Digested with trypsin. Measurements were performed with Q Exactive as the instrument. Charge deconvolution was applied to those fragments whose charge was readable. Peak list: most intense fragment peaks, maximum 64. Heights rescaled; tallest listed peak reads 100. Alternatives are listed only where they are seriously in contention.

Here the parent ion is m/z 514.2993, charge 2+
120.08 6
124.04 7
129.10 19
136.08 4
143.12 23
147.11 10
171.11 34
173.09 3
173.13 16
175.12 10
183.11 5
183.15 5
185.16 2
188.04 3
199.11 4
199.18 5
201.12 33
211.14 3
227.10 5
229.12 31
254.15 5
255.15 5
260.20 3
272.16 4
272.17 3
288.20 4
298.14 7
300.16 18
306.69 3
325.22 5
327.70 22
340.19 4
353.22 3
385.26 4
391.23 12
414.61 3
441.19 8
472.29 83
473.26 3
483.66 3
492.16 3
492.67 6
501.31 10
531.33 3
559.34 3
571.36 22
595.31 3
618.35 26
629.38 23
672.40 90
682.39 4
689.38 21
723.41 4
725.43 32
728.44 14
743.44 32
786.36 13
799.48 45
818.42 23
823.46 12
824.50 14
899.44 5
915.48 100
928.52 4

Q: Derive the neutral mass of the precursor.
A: From (m/z − 1.00728) × 2 we get 1026.584 Da.

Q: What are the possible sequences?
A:
  VEAVQVLNR - 99%

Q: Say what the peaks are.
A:
- 175.12: y1
- 201.12: a2
- 229.12: b2
- 272.16: a3
- 300.16: b3
- 501.31: y4
- 629.38: y5
- 728.44: y6
- 799.48: y7
- 928.52: y8

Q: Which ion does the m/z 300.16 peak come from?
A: Identity of m/z 300.16: b3 - the first 3 residues (VEA), charge 1+.

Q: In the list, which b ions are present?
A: b2 and b3.

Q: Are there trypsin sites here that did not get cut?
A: No missed sites.